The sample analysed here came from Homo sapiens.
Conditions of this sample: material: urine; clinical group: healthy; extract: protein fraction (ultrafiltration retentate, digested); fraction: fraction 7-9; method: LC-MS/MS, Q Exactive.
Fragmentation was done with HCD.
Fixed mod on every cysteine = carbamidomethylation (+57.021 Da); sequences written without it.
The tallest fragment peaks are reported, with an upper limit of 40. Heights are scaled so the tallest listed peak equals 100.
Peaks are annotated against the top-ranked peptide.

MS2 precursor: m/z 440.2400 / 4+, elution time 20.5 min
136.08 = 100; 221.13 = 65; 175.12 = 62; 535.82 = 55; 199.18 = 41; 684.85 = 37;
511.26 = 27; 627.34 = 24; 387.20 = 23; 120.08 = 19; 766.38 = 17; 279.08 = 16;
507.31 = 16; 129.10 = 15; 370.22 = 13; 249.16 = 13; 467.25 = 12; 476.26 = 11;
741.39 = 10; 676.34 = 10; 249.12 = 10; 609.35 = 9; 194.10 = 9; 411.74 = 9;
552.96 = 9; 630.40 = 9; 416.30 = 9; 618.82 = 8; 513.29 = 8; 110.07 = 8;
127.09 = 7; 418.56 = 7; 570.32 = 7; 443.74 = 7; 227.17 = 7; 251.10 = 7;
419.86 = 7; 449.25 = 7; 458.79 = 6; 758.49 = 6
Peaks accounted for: 175.12 = y1 +R, 387.20 = y3 +PD, 194.10 = y3^2, 741.39 = y7, 449.25 = y8^2 +R, 513.29 = y9^2 +K, 570.32 = y10^2 +N, 627.34 = y11^2 +N, 418.56 = y11^3, 684.85 = y12^2 +D, 766.38 = y13^2 +Y, 511.26 = y13^3, 227.17 = b2 +LI, 618.82 = y11-NH3^2, 676.34 = y12-NH3^2, 199.18 = a2, 136.08 = imm Y
Proposed sequence: LIYDNNKRPSGIPDR
Certainty: 99%
Modified residues: none
Molecular formula: C76H124N24O24
Precursor error: +5.0 ppm
Cleavages seen: 9 of 14
Taxon: Homo sapiens